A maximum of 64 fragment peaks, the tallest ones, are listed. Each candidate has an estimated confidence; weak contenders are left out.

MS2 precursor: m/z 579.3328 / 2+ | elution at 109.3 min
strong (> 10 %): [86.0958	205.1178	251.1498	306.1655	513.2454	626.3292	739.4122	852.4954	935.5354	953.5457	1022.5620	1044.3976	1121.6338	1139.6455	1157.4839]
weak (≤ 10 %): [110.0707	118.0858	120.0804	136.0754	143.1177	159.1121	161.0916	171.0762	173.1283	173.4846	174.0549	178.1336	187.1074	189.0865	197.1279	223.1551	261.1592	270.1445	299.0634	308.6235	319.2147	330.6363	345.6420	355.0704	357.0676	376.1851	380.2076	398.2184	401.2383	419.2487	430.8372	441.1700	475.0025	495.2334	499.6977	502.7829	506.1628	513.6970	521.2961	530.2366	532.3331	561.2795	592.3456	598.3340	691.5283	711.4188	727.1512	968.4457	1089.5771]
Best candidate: HLFDIILTSV
How sure: high, 99%
Other possibilities: -
Modifications: none
Formula: C55H88N12O15
Mass error: +1.6 ppm
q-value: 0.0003
From protein: Cytoplasmic dynein 2 heavy chain 1 (DYNC2H1, Q8NCM8)
Species: Homo sapiens
Residues whose order the peaks leave open: H1-L2
Fragment ions:
- y1, 118.0858
- y2, 205.1178
- y3, 306.1655
- y4, 419.2487
- y5, 532.3331
- b2, 251.1498
- b3, 398.2184
- b4, 513.2454
- b5, 626.3292
- b6, 739.4122
- b7, 852.4954
- b8, 953.5457
- y2-18, 187.1074
- y4-18, 401.2383
- b3-18, 380.2076
- b4-18, 495.2334
- b8-18, 935.5354
- b9-18, 1022.5620
- a2, 223.1551
- a5, 598.3340
- a6, 711.4188
- internal TS-28, 161.0916
- internal TS-18, 171.0762
- internal TS, 189.0865
- internal LF, 261.1592
- internal LFD, 376.1851
- immonium L/I, 86.0958
- immonium H, 110.0707
- immonium F, 120.0804

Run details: Species: Homo sapiens. Sample details: run type: fraction series; strain: SK-N-MC expressing HLA-A*02:01; material: cells; health: Ewing sarcoma; treatment: untreated; extract: HLA class I peptides (bb7.2 immunoprecipitation); fraction: 6. Enzyme field: none; sample not digested. Which instrument? Orbitrap Fusion.